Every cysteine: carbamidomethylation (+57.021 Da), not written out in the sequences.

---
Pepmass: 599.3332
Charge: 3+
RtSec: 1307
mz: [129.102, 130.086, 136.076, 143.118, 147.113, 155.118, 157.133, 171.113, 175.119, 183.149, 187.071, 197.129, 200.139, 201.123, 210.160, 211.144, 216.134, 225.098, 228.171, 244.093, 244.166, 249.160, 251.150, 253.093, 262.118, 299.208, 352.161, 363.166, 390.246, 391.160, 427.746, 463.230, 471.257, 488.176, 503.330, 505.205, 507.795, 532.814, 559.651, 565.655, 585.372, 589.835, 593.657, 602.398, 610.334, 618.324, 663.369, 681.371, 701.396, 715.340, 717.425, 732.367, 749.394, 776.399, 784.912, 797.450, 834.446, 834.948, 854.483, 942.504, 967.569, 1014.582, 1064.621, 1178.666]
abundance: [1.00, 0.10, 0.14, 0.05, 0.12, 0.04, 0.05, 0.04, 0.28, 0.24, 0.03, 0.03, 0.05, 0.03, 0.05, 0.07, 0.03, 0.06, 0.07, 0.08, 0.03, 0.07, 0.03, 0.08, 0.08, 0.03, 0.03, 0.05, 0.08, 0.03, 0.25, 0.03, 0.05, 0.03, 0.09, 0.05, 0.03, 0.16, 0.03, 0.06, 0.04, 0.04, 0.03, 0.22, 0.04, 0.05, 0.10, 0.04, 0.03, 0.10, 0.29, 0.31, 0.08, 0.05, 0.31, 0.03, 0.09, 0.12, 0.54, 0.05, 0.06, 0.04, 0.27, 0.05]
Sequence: KVAGDFNPIHDVISKR (confidence 99%)
Modified residues: none
Theoretical neutral mass: 1794.9741 Da
Precursor error: +2.1 ppm
Measured neutral mass: 1794.978 Da
Annotated peaks: 175.119 y1, 390.246 y3, 503.330 y4, 602.398 y5, 717.425 y6, 854.483 y7, 427.746 y7^2, 967.569 y8, 1064.621 y9, 532.814 y9^2, 1178.666 y10, 589.835 y10^2, 663.369 y11^2, 749.394 y13^2, 784.912 y14^2, 834.446 y15^2, 228.171 b2, 299.208 b3, 471.257 b5, 618.324 b6, 732.367 b7, 942.504 b9, 585.372 y5-17, 776.399 y14-17^2, 210.160 b2-18, 211.144 b2-17, 715.340 b7-17, 593.657 p-17^3, 143.118 VA-28 internal, 171.113 VA internal, 201.123 IS internal, 216.134 SK internal, 225.098 HD-28 internal, 244.093 AGD internal, 251.150 IH internal, 253.093 HD internal, 262.118 FN internal, 352.161 HDV internal, 391.160 AGDF internal, 463.230 PIHD internal, 834.948 y15^2 M+1

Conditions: Species: Aliivibrio salmonicida LFI1238. Sample details: strain: LFI1238; medium: minimal medium with 1% beta-chitin as sole carbon source; time: mid-exponential phase. The digestion used trypsin. For these measurements the instrument was Q Exactive and fragmentation was done by HCD.